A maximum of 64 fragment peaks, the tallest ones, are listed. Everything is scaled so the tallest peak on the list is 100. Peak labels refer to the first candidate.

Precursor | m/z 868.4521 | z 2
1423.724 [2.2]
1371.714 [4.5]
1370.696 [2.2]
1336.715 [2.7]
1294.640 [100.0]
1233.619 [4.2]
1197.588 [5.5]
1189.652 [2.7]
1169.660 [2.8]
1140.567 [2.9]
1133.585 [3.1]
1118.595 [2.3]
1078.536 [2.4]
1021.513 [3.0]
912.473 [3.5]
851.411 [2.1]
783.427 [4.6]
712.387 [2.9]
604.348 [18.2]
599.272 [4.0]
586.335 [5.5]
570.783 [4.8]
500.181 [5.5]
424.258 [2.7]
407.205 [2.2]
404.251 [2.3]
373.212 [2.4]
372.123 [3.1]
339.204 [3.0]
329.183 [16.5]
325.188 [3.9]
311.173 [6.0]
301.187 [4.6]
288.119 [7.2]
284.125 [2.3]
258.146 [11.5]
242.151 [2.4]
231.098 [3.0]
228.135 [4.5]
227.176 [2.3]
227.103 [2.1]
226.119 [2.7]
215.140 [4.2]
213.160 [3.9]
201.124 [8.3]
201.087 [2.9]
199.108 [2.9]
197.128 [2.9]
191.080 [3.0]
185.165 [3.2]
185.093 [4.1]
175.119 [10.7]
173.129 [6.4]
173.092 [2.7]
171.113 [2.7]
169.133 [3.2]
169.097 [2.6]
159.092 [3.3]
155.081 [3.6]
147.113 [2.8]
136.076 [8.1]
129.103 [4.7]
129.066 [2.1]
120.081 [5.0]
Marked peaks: y1 +R 175.119, y5 712.387, y6 +A 783.427, y7 +E 912.473, y9 +PM 1140.567, y9++ 570.783, y10 +G 1197.588, y11 +P 1294.640, b2 +TV 201.124, b3 +G 258.146, b4 +A 329.183, b4-H2O 311.173, b5-H2O 424.258, a2 173.129, a4 301.187, GA internal 129.066, PG internal 155.081, EA-CO internal 173.092, LT-H2O internal 197.128, EA internal 201.087, LT internal 215.140, VGA internal 228.135, GAI internal 242.151, GAIP internal 339.204, imm W 159.092
Matches:
1) TVGAIPGPMEAWLTHR, 0.99
Modified residues: none | Elemental formula: C78H122N22O21S | Theoretical neutral mass: 1734.8876 Da | Precursor mass error: +1.2 ppm | Intensity explained: 60% | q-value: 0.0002 | Taxon: Streptomyces rimosus | Observed mass: 1734.890 Da | Order taken from the database: T1-V2, P8-M9, W12-H15

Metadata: The sample is from Streptomyces rimosus subsp. rimosus. Sample details: material: cells. The enzyme used for digestion was trypsin. The instrument in this experiment was Q Exactive HF. These are deconvoluted peaks, so an ion of higher charge, the precursor included, can appear at its 1+ m/z.